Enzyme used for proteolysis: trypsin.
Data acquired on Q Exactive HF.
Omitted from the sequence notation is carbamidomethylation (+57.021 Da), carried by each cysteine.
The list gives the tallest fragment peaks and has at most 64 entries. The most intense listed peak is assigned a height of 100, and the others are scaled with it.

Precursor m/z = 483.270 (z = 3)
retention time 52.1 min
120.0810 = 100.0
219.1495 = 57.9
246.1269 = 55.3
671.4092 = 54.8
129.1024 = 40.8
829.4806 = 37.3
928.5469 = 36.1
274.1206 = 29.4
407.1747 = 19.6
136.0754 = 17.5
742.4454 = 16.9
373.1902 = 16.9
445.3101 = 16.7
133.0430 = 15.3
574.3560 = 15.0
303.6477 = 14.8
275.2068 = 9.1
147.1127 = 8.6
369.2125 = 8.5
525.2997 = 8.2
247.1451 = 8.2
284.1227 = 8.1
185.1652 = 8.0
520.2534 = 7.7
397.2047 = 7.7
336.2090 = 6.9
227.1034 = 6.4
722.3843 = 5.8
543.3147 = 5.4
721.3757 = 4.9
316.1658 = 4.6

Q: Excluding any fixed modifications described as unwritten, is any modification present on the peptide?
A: No, none to report.

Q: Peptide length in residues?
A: 13 residues in total.

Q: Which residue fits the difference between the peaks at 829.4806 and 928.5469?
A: Observed 99.0663, residue mass 99.0684, matched to valine (V).

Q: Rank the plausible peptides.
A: {"FVCLVSAPEGLKK": 0.99}

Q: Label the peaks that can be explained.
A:
m/z 120.0810: immonium F
m/z 129.1024: y1-H2O+
m/z 133.0430: immonium C(cam)
m/z 147.1127: y1+
m/z 219.1495: a2+
m/z 227.1034: internal PE
m/z 246.1269: internal CL-CO
m/z 247.1451: b2+
m/z 274.1206: internal CL
m/z 275.2068: y2+
m/z 284.1227: internal PEG
m/z 336.2090: y6++
m/z 373.1902: internal VCL
m/z 407.1747: b3+
m/z 445.3101: y4+
m/z 520.2534: b4+
m/z 525.2997: internal PEGLK
m/z 574.3560: y5+
m/z 671.4092: y6+
m/z 742.4454: y7+
m/z 829.4806: y8+
m/z 928.5469: y9+

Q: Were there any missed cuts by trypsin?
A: The enzyme failed to cut after K12, giving a count of 1.